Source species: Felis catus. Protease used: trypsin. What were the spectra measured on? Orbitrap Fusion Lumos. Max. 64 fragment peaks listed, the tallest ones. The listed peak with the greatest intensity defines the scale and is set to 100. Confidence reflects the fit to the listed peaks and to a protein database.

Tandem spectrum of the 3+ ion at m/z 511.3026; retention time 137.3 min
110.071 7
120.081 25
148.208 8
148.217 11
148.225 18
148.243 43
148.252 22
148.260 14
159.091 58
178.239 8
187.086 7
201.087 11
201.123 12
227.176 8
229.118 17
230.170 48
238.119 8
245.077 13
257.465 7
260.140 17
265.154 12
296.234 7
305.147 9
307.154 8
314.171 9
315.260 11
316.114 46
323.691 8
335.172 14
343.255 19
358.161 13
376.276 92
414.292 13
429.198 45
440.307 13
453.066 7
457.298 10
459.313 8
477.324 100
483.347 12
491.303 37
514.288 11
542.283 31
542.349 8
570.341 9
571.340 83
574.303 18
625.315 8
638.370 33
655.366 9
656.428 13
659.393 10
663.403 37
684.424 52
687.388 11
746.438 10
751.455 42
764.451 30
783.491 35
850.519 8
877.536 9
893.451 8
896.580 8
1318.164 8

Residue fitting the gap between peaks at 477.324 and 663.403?
The spacing of 186.079 matches tryptophan (W), whose residue mass is 186.079.

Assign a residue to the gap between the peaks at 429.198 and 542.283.
Between the peaks lies a gap of 113.085, matching leucine or isoleucine (L/I), for which the residue mass is 113.084.

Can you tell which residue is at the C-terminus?
Lysine (K).

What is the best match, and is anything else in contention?
- IDEAILITWTK[+229.1629] (confidence 0.99)

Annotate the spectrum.
W immonium	159.091
a2+	201.123
b2+	229.118
tag ion	230.170
int(EAI)	314.171
int(DEA)	316.114
y3-NH3++	323.691
b3+	358.161
y1+	376.276
b4+	429.198
y2-H2O+	459.313
y2+	477.324
a5+	514.288
b5+	542.283
b6+	655.366
y3+	663.403
y4-H2O+	746.438
y4+	764.451
y5+	877.536

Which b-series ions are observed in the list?
b2, b3, b4, b5 and b6.

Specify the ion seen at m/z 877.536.
The signal at m/z 877.536 is annotated y5+: the last 5 residues (ITWTK), charge 1+.

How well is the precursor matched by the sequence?
The calculated value is m/z 511.3026, and the resulting error is 0.0 ppm.